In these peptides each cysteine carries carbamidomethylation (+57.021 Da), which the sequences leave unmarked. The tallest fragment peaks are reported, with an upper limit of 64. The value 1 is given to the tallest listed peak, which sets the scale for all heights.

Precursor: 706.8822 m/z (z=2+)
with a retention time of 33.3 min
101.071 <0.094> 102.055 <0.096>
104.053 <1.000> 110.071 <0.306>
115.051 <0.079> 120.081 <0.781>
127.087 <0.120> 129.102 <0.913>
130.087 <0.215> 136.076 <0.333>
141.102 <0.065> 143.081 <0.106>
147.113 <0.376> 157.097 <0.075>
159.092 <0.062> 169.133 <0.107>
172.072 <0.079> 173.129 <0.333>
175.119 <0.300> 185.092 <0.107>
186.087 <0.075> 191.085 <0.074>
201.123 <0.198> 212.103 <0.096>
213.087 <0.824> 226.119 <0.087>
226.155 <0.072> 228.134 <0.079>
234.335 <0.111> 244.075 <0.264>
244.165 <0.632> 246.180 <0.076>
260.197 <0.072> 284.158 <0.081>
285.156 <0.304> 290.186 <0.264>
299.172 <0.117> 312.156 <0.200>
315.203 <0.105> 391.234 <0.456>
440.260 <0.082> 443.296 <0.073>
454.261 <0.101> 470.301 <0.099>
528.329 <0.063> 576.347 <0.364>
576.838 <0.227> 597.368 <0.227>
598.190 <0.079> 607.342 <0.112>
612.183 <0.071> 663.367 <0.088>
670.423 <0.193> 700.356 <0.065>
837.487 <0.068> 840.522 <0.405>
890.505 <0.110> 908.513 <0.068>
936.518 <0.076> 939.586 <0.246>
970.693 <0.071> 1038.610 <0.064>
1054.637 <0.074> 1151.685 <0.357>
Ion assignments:
147.113 y1
244.165 y2
315.203 y3
443.296 y4
670.423 y6
840.522 y8
939.586 y9
470.301 y9(2+)
1054.637 y10
1151.685 y11
576.347 y11(2+)
129.102 y1-H2O
130.087 y1-NH3
226.155 y2-H2O
244.075 b2-H2O
285.156 GLN internal
312.156 PDV internal
104.053 M immonium
Top hit: [+43.0058]-SMPDVGLNLKAPK (confidence 0.99)
Modified residues: carbamylation on the N-terminus
Calculated monoisotopic mass: 1411.7493 Da
Mass error: +0.4 ppm
Share of listed intensity explained: 45%
Cleavages seen: 9 of 12
Source protein: Neuroblast differentiation-associated protein AHNAK (AHNAK, Q09666)
Protein positions: 1580-1592
Protein's organism: Homo sapiens
Neutral mass: 1411.750 Da

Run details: Source organism: Homo sapiens. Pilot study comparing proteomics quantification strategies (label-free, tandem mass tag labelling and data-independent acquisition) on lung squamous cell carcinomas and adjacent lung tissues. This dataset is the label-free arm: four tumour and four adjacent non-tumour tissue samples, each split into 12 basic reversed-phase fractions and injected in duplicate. Recorded for this sample: material: lung tissue; clinical group: lung squamous cell carcinoma tumor; method: label-free LC-MS/MS, Q Exactive, basic reversed-phase fractionation; fraction: bRPLC fraction 10. Fragmented using HCD.